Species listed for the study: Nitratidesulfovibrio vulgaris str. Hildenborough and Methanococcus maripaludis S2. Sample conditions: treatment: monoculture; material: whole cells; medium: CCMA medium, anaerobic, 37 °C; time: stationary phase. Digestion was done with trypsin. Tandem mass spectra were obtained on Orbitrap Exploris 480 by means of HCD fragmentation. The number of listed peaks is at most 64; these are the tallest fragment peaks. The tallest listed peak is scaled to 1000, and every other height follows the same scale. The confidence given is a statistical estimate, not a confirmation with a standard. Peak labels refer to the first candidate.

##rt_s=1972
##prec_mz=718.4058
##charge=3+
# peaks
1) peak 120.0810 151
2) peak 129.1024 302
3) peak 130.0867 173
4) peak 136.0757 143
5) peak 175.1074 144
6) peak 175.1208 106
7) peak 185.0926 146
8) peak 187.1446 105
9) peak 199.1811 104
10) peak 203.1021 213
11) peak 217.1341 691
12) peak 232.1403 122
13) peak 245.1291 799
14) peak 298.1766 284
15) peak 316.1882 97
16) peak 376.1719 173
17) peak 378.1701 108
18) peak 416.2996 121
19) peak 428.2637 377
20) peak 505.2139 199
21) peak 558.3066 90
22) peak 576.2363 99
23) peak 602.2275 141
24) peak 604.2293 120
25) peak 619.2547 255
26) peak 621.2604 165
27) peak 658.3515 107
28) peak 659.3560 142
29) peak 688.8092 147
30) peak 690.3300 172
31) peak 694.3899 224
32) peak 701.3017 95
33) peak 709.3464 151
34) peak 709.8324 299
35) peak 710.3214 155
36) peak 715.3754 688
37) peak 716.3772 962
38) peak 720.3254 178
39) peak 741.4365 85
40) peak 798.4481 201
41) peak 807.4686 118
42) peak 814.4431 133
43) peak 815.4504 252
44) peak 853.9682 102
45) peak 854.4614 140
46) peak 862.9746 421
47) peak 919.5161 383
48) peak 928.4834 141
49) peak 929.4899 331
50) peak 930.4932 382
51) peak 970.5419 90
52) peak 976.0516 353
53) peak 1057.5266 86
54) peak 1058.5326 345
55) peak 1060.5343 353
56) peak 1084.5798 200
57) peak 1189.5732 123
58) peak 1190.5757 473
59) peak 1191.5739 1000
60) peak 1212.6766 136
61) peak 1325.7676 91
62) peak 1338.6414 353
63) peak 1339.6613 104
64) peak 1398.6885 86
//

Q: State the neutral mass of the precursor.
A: With 1.00728 as the proton mass, (m/z − 1.00728) × 3 = 2152.196 Da.

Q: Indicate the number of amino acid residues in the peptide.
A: Length: 18 residues.

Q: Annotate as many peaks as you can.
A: 862.9746 y14²⁺, 919.5161 y15²⁺, 976.0516 y16²⁺, 298.1766 b3-H2O, 694.3899 y5, 203.1021 b2, 798.4481 y13²⁺, 1084.5798 y8, 185.0926 b2-H2O, 175.1074 a2, 136.0757 Imm-Y, 854.4614 y14-NH3²⁺, 1212.6766 y9, 416.2996 y3, 807.4686 y6, 175.1208 y1, 853.9682 y14-H2O²⁺, 316.1882 b3, 1325.7676 y10, 558.3066 b5, 970.5419 y7, 741.4365 y12²⁺

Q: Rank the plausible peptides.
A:
1. TTLIENGVLKNYLYDIKR	99%

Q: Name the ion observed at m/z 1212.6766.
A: m/z 1212.6766 is assigned as y9, that is, the last 9 residues (KNYLYDIKR), charge 1+.

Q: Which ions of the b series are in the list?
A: b2, b3 and b5.